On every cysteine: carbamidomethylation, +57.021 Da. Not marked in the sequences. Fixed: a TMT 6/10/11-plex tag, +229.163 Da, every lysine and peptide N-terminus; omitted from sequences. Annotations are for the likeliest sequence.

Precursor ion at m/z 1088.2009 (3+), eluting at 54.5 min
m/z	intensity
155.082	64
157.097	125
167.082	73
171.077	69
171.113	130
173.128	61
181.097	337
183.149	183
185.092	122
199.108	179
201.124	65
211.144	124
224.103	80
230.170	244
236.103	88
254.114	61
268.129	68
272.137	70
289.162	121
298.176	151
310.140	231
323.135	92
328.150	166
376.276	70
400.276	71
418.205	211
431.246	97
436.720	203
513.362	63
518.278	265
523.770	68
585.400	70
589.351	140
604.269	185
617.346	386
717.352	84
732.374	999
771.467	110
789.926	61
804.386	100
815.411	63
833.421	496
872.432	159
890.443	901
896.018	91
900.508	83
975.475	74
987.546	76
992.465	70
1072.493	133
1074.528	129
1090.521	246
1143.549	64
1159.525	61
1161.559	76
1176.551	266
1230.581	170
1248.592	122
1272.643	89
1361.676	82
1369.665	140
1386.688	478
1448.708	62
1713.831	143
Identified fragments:
y2: 289.162
y3: 418.205
y5: 604.269
y6: 717.352
y7: 804.386
y9: 992.465
y11: 1176.551
y13: 1386.688
y16: 1713.831
b2: 431.246
b3: 518.278
b4: 617.346
b5: 732.374
b6: 833.421
b7: 890.443
b9: 1074.528
b10: 1161.559
b11: 1248.592
b12: 1361.676
b13: 1448.708
y2-NH3: 272.137
y10-NH3: 1072.493
y11-NH3: 1159.525
y13-NH3: 1369.665
b6-H2O: 815.411
b7-H2O: 872.432
b10-H2O: 1143.549
b11-H2O: 1230.581
a4: 589.351
GP internal: 155.082
PS-CO internal: 157.097
PS-H2O internal: 167.082
LG internal: 171.113
SL-CO internal: 173.128
TP-H2O internal: 181.097
PL-CO internal: 183.149
PS internal: 185.092
TP internal: 199.108
SL internal: 201.124
PL internal: 211.144
PLS internal: 298.176
PTE-H2O internal: 310.140
PTE internal: 328.150
tag ion: 230.170
Candidates: {"SNSVDTGPSSSLSTPTEPLSPTSSLGEERN": "99%"}
Mods: only the fixed ones
Explained intensity: 82%
Backbone bonds with an ion: 20 of 29
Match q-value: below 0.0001
Protein match: Glycogen [starch] synthase, muscle (Gys1, Q9Z1E4)
Location: 709-738
Precursor neutral mass: 3261.581 Da
Residues the ladder does not order: S1-N2, P8-S9, P15-E17, P18-L19, S20-P21, T22-S23, G26-E27, R29-N30

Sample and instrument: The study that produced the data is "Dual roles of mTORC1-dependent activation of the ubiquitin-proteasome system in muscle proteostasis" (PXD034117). The sample was taken from Mus musculus. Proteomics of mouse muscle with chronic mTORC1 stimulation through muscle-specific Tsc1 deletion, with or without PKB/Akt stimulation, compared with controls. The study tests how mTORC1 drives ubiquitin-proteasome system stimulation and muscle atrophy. Sample conditions: material: skeletal muscle. Digestion protease: trypsin. Measured on Q Exactive HF.